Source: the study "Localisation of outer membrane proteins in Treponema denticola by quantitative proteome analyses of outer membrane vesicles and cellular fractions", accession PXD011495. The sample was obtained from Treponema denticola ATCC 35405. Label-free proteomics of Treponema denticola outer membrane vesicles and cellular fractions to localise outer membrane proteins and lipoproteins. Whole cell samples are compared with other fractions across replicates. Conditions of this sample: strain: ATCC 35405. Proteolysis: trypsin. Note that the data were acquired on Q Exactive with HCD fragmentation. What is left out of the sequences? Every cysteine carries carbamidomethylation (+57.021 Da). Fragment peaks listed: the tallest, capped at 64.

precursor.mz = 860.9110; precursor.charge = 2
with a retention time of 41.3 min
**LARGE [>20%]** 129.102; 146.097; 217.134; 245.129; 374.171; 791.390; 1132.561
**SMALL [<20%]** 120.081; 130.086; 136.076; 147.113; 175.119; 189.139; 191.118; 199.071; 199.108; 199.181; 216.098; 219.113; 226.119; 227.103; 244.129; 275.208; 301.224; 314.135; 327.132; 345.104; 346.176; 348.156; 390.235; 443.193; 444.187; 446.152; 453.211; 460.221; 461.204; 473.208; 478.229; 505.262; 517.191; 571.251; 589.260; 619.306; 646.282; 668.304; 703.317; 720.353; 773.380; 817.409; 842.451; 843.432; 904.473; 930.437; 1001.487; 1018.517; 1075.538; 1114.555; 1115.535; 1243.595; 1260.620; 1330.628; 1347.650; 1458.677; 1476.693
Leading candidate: [Delta:H(2)C(2)]-FAESQGGNIATNDDKK, probability 0.90
PTMs: an acetaldehyde adduct on the N-terminus | Mass error: +0.6 ppm | Organism: Treponema denticola | Order taken from the database: F1-A2
Ions assigned:
* 120.081 = imm F
* 129.102 = y1-H2O
* 130.086 = y1-NH3
* 146.097 = a1
* 147.113 = y1
* 216.098 = SQ internal
* 217.134 = a2
* 244.129 = DK internal
* 245.129 = b2
* 275.208 = y2
* 345.104 = NDD internal
* 346.176 = a3
* 374.171 = b3
* 390.235 = y3
* 443.193 = b4-H2O
* 446.152 = TNDD internal
* 461.204 = b4
* 505.262 = y4
* 571.251 = b5-H2O
* 589.260 = b5
* 619.306 = y5
* 646.282 = b6
* 720.353 = y6
* 773.380 = y7-H2O
* 791.390 = y7
* 904.473 = y8
* 930.437 = b9
* 1018.517 = y9
* 1075.538 = y10
* 1114.555 = y11-H2O
* 1115.535 = y11-NH3
* 1132.561 = y11
* 1243.595 = y12-NH3
* 1260.620 = y12
* 1330.628 = y13-NH3
* 1347.650 = y13
* 1458.677 = y14-H2O
* 1476.693 = y14